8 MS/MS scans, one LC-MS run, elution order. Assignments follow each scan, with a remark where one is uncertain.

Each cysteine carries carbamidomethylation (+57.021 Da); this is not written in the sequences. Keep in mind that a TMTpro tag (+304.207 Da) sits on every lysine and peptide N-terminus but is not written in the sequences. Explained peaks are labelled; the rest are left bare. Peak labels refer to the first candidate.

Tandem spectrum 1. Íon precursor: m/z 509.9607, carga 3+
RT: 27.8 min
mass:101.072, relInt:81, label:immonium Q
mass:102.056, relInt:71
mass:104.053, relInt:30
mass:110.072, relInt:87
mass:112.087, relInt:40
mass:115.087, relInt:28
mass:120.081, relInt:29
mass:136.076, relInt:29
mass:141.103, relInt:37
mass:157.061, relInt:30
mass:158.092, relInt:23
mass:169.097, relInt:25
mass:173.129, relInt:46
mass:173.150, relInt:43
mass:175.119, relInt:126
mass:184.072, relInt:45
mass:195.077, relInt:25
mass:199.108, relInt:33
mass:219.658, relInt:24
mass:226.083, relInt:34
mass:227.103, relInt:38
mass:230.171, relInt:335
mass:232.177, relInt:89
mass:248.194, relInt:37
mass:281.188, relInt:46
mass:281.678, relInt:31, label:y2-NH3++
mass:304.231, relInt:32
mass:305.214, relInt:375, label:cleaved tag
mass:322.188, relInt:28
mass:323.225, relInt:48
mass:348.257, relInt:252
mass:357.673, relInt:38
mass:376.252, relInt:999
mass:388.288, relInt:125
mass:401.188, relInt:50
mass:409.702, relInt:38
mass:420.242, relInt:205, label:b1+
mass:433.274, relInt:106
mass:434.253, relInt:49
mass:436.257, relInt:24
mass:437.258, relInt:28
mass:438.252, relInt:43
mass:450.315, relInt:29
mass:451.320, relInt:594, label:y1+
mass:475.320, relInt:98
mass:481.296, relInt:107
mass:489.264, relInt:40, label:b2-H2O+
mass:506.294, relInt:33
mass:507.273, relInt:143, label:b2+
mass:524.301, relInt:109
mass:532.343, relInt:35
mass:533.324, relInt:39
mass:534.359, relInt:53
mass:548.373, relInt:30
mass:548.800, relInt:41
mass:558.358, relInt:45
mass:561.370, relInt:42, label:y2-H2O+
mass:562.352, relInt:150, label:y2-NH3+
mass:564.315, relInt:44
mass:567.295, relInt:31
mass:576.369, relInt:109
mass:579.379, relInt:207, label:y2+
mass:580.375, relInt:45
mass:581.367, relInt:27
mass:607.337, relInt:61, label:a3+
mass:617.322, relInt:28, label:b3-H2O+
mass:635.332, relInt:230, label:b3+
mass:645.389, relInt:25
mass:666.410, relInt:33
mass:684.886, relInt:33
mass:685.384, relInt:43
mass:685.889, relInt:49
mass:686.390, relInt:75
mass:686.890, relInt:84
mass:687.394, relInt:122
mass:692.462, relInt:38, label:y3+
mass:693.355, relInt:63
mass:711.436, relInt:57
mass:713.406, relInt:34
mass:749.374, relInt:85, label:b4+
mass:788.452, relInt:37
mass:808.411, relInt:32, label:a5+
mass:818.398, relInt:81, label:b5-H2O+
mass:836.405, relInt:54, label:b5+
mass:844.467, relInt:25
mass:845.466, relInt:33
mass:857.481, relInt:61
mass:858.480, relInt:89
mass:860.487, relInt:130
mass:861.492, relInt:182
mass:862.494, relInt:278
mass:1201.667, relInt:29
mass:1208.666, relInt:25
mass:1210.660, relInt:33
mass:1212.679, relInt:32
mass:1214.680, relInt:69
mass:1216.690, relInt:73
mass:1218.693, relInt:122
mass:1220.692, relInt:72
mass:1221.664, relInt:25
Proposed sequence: DSQNSLQK
Estimated confidence: 98%
Other possibilities: none close

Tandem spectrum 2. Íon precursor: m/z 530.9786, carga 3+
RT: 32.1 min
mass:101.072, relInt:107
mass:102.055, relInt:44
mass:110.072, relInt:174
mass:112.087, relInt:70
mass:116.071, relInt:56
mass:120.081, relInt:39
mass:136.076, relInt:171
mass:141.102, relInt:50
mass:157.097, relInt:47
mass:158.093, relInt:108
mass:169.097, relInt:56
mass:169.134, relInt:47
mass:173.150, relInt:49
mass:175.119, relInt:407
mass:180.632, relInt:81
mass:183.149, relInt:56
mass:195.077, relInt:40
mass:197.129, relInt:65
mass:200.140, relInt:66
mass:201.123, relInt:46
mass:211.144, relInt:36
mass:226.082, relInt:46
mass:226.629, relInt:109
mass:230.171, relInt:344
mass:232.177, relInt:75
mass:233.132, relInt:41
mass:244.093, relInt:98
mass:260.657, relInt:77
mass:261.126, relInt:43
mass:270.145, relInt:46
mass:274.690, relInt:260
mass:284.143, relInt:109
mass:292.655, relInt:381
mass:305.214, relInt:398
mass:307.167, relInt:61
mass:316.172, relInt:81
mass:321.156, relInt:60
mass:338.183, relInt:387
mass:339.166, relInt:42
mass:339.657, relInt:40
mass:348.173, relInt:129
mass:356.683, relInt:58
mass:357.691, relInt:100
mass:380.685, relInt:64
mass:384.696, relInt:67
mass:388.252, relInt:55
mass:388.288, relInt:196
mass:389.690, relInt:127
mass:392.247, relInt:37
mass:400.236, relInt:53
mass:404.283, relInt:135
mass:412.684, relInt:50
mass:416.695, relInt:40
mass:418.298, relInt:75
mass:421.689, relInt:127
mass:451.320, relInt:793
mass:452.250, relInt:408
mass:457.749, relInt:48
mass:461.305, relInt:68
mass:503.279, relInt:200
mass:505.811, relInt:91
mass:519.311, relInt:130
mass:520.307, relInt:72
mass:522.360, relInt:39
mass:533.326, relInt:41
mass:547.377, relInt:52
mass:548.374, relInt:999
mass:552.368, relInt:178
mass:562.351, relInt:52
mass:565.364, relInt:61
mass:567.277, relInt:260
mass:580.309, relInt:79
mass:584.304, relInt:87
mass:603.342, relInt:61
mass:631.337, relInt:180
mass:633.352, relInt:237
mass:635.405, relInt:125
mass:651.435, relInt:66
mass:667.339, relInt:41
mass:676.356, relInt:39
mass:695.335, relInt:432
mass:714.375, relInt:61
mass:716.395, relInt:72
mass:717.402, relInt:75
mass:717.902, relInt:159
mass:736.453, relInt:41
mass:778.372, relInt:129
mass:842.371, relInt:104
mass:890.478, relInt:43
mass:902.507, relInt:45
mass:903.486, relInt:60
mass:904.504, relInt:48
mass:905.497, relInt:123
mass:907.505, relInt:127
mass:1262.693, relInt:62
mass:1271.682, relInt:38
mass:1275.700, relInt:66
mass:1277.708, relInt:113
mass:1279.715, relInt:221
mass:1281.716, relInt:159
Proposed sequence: none found

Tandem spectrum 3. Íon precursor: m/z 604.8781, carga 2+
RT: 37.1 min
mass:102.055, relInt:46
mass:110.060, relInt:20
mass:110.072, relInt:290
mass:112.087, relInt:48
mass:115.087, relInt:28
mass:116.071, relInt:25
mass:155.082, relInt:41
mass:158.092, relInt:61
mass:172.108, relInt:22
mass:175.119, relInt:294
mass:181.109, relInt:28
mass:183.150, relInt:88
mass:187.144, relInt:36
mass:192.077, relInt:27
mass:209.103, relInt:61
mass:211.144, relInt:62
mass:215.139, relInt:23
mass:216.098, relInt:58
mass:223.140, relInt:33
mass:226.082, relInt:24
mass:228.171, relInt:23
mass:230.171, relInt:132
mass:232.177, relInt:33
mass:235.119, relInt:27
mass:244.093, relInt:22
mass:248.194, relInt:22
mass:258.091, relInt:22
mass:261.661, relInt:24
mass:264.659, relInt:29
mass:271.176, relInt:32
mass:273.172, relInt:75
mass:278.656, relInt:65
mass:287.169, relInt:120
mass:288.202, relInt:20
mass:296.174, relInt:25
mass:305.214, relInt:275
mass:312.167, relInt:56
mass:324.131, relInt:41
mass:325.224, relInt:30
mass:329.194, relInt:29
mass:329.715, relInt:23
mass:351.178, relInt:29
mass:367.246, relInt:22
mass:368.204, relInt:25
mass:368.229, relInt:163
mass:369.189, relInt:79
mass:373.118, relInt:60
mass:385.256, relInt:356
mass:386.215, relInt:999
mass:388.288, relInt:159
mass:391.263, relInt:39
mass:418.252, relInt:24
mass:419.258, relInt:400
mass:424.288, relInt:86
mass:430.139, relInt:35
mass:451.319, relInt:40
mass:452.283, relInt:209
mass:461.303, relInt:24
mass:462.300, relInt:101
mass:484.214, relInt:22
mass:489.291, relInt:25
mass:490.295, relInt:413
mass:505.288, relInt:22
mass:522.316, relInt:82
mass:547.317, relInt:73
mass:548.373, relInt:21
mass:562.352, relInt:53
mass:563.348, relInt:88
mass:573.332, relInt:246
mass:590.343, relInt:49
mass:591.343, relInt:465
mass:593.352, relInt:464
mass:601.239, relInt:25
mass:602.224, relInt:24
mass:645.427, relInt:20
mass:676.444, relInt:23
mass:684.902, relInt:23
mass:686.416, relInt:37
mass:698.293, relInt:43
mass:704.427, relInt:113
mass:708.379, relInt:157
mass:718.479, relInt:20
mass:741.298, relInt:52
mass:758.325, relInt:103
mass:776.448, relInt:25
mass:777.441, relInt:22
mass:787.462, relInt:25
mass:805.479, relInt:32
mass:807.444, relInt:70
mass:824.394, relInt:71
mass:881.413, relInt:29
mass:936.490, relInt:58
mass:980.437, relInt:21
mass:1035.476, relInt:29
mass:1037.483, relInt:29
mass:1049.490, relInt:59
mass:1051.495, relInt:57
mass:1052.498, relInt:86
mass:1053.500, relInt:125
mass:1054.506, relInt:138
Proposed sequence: none found
A peptide near this m/z would explain some peaks: NATLTNEKEVDAHPIR, charge 4, m/z 604.84; its peaks: y1+ 175.119, y2+ 288.202, y3+ 385.256, b2+ 490.295, y4+ 522.316, b3+ 591.343, y5+ 593.352, b4+ 704.427, y6+ 708.379, b5+ 805.479, y7+ 807.444, y8+ 936.490

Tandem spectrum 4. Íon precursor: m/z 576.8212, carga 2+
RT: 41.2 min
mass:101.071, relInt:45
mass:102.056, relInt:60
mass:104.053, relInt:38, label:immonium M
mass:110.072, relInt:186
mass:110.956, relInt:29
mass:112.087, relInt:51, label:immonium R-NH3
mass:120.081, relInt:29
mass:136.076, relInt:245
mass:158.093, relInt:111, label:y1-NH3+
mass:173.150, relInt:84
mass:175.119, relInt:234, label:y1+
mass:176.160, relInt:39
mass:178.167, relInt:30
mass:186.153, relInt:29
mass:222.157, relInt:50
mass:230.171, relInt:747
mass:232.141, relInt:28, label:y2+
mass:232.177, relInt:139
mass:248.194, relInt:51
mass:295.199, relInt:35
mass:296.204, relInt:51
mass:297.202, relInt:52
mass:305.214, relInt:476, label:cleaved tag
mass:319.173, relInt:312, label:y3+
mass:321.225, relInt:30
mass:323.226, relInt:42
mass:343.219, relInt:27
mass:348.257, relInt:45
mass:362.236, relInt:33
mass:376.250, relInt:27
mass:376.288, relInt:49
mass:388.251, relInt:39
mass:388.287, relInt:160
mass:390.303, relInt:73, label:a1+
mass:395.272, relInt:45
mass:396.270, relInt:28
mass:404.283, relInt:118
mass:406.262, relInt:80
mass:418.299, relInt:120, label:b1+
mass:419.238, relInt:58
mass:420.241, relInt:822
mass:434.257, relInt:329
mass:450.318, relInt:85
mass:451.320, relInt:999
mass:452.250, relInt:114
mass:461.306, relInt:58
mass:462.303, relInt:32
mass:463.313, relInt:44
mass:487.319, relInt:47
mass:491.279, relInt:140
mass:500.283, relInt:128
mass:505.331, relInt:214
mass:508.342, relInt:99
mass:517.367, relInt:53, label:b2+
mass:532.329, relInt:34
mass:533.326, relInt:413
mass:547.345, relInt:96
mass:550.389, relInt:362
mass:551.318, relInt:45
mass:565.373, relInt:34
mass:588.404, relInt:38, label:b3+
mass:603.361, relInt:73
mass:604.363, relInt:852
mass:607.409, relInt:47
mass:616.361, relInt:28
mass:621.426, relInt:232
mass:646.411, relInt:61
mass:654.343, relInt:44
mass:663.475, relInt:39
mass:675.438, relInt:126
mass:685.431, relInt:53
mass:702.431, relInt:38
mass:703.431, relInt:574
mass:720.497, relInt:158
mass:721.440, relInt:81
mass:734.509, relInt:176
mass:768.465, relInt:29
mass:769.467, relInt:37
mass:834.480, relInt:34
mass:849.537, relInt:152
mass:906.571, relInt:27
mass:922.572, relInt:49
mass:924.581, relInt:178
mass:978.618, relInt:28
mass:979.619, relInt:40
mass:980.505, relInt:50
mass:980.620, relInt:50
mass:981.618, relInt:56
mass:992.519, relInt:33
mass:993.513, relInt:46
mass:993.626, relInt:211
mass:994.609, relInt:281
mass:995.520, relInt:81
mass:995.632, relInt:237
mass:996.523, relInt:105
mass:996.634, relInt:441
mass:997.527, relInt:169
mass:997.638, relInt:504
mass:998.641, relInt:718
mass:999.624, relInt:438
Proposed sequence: IVAMDSGR
Estimated confidence: 55%
Other possibilities: another sequence or form 45%

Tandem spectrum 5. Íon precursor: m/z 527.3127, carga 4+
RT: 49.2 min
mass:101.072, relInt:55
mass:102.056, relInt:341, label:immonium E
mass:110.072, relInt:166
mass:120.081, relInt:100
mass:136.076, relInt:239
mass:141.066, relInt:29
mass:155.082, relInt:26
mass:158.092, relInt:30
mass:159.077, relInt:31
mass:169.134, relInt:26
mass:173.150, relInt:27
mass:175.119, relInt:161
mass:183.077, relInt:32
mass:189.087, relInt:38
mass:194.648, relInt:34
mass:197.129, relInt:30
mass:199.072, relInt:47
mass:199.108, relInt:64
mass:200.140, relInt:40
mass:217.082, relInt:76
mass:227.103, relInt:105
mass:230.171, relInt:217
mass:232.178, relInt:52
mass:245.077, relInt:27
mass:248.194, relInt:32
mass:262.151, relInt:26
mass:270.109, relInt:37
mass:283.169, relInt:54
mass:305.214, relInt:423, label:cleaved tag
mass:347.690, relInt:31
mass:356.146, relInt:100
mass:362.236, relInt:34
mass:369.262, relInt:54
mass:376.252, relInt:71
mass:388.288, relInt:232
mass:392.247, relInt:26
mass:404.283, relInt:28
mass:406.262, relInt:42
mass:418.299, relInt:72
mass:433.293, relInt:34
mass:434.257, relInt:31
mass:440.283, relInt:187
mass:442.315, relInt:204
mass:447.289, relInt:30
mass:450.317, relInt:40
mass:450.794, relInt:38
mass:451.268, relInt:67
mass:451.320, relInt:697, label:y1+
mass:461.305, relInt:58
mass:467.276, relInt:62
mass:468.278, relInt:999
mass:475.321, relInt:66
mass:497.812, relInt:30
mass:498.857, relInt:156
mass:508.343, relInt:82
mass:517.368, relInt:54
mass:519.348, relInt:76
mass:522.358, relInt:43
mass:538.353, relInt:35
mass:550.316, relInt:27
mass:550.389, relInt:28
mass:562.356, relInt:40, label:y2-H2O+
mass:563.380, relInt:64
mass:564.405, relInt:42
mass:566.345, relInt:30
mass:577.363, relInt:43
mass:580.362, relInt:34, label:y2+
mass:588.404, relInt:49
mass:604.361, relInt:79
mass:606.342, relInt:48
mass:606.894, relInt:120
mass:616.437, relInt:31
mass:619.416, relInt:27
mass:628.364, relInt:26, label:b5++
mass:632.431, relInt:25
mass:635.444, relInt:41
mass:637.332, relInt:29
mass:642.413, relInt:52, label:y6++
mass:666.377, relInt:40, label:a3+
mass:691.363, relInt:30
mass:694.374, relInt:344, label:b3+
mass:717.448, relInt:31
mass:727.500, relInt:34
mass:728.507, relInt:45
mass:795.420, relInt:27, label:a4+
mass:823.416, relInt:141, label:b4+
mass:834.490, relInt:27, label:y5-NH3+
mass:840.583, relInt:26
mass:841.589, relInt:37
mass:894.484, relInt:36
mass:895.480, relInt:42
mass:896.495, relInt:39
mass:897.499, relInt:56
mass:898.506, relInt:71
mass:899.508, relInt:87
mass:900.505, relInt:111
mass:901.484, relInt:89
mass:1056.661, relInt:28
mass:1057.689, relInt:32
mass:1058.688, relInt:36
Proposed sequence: M[Oxidation]LEEKLGTEK
Estimated confidence: 65%
Other possibilities: another sequence or form 35%

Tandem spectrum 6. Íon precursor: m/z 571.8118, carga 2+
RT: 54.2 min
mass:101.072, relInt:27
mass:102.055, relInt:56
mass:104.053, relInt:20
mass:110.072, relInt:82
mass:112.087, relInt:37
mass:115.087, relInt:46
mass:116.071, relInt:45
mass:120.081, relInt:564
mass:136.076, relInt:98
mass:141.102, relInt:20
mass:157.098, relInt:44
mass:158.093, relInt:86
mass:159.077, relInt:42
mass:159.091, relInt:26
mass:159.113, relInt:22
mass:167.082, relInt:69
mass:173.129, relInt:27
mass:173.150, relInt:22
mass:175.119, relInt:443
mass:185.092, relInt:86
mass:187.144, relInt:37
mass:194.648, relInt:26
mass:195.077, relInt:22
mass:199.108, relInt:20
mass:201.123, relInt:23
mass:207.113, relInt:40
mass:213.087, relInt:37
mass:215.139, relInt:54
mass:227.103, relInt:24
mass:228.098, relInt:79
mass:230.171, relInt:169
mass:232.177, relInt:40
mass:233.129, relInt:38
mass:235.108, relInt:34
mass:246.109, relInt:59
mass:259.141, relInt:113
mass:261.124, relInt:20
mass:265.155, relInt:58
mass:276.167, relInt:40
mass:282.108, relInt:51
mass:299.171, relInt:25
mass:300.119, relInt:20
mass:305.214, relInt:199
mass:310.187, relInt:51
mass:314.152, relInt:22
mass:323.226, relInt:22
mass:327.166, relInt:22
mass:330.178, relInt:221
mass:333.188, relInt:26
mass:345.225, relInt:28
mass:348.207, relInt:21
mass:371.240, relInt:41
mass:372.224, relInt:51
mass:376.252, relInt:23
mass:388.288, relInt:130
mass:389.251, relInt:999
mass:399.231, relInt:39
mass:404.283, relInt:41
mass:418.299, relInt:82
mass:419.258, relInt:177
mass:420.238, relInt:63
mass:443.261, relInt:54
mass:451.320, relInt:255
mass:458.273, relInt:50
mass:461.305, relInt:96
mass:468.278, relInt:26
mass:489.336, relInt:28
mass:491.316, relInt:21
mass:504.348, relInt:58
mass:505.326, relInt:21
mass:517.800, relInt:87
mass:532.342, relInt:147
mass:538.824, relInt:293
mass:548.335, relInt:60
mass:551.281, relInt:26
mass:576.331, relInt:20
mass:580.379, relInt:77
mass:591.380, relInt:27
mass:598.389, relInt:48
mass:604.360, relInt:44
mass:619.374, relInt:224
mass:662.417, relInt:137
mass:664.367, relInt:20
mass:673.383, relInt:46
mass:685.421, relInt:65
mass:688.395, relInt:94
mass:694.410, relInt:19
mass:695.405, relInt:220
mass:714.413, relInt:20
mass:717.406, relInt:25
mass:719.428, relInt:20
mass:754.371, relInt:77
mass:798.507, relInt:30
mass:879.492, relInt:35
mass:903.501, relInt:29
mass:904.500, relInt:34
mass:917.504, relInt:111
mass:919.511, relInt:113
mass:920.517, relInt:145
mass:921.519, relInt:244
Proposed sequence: not identified

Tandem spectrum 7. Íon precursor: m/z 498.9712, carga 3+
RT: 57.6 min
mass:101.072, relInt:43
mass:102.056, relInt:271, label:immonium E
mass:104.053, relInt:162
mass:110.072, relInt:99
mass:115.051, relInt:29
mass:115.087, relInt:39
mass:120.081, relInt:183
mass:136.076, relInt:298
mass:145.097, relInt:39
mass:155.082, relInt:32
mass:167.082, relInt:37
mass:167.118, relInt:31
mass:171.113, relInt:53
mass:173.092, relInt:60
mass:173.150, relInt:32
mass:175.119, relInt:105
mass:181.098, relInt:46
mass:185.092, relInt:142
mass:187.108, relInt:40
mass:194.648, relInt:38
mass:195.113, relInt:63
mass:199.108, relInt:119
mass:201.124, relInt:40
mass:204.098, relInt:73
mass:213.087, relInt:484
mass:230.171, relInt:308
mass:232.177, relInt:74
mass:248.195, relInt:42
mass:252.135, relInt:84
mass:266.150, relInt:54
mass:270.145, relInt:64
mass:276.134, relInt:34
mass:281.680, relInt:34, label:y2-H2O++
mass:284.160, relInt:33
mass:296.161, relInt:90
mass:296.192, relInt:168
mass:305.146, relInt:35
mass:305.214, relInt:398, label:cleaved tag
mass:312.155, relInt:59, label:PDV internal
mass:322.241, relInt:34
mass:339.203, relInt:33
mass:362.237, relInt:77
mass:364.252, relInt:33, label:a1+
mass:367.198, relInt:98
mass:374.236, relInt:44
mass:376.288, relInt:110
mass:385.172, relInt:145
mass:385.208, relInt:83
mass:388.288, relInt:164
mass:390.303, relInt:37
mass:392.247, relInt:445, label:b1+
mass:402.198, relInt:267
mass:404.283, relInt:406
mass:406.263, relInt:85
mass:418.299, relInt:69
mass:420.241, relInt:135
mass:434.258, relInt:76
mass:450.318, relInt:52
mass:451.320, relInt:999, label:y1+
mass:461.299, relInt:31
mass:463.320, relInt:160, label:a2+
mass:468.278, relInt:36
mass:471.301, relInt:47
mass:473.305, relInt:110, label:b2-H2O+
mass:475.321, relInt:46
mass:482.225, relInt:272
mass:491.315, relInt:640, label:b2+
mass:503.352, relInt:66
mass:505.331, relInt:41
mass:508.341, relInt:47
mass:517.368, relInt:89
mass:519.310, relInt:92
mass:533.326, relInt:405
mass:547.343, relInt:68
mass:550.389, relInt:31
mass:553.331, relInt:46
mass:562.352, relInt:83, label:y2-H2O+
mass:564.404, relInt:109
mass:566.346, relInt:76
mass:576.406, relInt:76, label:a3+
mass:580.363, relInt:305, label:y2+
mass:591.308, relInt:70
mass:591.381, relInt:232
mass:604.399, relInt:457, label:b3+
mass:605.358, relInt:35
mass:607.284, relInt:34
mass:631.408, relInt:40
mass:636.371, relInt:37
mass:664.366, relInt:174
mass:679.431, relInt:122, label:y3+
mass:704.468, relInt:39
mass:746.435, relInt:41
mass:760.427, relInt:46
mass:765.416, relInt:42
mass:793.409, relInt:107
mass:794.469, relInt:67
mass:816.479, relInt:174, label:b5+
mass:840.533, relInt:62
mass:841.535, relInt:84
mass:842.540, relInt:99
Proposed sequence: SVLPDVEK
Estimated confidence: 95%
Other possibilities: none close

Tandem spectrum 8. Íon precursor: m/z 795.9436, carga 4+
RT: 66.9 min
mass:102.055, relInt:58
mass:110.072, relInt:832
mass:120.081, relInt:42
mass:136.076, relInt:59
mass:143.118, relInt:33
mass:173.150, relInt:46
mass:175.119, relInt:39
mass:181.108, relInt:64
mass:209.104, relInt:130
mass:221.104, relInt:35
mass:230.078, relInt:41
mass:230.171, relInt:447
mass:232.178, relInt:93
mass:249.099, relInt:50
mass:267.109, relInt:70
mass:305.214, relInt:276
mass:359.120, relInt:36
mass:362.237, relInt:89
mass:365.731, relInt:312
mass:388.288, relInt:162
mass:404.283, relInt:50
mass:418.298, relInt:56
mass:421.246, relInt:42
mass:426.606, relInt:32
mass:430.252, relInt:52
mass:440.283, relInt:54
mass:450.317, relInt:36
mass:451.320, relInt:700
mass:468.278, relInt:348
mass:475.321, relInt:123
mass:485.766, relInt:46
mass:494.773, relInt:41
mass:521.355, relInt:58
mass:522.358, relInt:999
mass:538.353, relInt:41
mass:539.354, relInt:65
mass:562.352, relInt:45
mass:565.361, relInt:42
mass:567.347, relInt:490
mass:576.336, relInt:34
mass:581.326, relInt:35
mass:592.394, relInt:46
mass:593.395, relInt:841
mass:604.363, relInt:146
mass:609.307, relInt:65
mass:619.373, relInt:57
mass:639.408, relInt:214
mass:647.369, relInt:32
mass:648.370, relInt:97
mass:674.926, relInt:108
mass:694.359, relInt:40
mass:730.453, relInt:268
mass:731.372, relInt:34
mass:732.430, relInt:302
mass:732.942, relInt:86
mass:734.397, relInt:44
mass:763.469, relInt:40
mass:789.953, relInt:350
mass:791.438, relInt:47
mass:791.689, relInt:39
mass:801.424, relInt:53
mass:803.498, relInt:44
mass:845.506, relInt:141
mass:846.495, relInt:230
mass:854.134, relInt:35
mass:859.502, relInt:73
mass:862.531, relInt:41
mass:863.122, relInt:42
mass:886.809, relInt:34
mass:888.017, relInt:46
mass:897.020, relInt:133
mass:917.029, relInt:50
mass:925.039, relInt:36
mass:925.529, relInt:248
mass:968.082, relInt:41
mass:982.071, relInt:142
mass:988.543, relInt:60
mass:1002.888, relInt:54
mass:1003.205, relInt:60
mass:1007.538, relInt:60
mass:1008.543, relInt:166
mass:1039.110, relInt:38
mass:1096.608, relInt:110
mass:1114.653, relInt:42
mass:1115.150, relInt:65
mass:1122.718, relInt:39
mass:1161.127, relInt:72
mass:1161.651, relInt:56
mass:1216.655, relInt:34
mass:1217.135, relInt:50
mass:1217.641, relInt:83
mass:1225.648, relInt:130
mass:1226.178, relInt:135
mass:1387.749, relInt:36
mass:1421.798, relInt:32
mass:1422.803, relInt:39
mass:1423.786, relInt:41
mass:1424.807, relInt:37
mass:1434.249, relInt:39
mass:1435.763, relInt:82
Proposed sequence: unidentified

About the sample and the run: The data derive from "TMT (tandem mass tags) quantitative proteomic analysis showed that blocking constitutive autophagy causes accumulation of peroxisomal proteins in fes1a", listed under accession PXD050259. The material is from Arabidopsis thaliana. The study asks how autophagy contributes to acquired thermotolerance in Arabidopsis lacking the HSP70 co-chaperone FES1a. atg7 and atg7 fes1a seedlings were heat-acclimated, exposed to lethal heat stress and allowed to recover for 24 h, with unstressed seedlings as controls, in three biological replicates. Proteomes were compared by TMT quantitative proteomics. Experimental condition: material: seedlings; medium: MS solid medium. Peptides were generated by digestion with trypsin. Precursors were fragmented using HCD; instrument: Q Exactive HF.